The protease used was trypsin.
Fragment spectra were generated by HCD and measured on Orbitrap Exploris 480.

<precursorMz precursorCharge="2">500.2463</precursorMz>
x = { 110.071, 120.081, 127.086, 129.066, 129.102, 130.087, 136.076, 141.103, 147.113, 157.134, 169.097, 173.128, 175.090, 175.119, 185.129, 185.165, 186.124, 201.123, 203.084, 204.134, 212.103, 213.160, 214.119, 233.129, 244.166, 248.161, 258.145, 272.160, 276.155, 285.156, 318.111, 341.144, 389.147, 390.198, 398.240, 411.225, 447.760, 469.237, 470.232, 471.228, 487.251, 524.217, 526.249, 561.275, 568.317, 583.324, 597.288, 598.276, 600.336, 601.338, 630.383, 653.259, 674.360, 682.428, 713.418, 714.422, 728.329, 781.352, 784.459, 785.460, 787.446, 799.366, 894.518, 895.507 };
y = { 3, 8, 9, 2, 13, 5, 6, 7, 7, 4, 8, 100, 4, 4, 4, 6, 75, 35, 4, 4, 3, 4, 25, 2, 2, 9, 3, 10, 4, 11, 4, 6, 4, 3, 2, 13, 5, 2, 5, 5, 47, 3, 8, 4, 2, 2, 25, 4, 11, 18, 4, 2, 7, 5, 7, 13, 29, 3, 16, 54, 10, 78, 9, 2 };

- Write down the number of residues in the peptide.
  It has 9 residues.

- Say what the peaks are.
  129.102 (y_1-H2O), 130.087 (y_1-NH3), 136.076 (immonium Y), 147.113 (y_1), 157.134 (int. LA-CO), 173.128 (a_2), 175.090 (int. AM-CO), 185.129 (int. LA), 201.123 (b_2), 203.084 (int. AM), 244.166 (a_3), 248.161 (y_2), 272.160 (b_3), 318.111 (int. MAD), 389.147 (int. AMAD), 411.225 (y_3), 526.249 (y_4), 597.288 (y_5), 728.329 (y_6), 781.352 (y_7-H2O), 799.366 (y_7)

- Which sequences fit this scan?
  {"SLAMADYTK": "99%"}